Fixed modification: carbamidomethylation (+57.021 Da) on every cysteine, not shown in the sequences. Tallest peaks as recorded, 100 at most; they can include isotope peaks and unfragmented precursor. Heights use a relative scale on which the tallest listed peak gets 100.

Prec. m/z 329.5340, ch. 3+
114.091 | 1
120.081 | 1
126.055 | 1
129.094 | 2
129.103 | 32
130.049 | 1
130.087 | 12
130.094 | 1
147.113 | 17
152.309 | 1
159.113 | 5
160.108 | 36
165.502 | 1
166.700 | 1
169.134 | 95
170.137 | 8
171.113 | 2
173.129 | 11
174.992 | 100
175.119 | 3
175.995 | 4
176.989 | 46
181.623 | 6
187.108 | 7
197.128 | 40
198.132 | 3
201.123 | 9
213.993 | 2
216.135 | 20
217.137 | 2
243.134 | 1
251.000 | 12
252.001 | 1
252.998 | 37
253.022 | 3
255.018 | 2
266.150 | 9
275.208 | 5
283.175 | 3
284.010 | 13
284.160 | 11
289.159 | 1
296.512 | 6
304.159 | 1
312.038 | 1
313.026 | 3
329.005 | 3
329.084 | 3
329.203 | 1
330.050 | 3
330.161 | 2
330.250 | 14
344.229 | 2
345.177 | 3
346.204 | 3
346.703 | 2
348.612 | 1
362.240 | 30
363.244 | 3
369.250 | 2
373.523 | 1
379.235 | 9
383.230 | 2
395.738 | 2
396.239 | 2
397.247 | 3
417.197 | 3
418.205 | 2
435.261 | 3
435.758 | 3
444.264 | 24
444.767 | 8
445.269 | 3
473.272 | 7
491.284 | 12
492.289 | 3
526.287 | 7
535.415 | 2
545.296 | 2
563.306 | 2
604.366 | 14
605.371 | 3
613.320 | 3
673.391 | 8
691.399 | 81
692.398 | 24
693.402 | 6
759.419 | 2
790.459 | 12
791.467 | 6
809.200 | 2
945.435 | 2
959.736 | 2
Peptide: VPVSLESKK
Chance of being right: 99%
Mass error: -0.6 ppm
Intensity explained: 61%
Bonds covered: 8 of 8
Taxon: Homo sapiens
Neutral mass: 985.580 Da
Order taken from the database: none
Ions assigned: 147.113 [y1], 275.208 [y2], 362.240 [y3], 181.623 [y3 2+], 491.284 [y4], 604.366 [y5], 691.399 [y6], 346.204 [y6 2+], 395.738 [y7 2+], 444.264 [y8 2+], 296.512 [y8 3+], 197.128 [b2], 383.230 [b4], 129.103 [y1-H2O], 130.087 [y1-NH3], 344.229 [y3-H2O], 473.272 [y4-H2O], 673.391 [y6-H2O], 435.261 [y8-H2O 2+], 169.134 [a2], 159.113 [int. VS-CO], 173.129 [int. SL-CO], 187.108 [int. VS], 201.123 [int. SL], 216.135 [int. SK], 243.134 [int. LE], 266.150 [int. PVS-H2O], 284.160 [int. PVS], 345.177 [int. ESK], 397.247 [int. PVSL], 417.197 [int. SLES], 526.287 [int. PVSLE], 613.320 [int. PVSLES], 170.137 [a2 iso1], 198.132 [b2 iso1], 217.137 [int. SK iso1], 346.703 [y6 2+ iso1], 363.244 [y3 iso1], 396.239 [y7 2+ iso1], 435.758 [y8-H2O 2+ iso1], 444.767 [y8 2+ iso1], 445.269 [y8 2+ iso2], 492.289 [y4 iso1], 605.371 [y5 iso1], 692.398 [y6 iso1], 693.402 [y6 iso2]

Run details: The sample derives from Homo sapiens. Fragmentation used: HCD.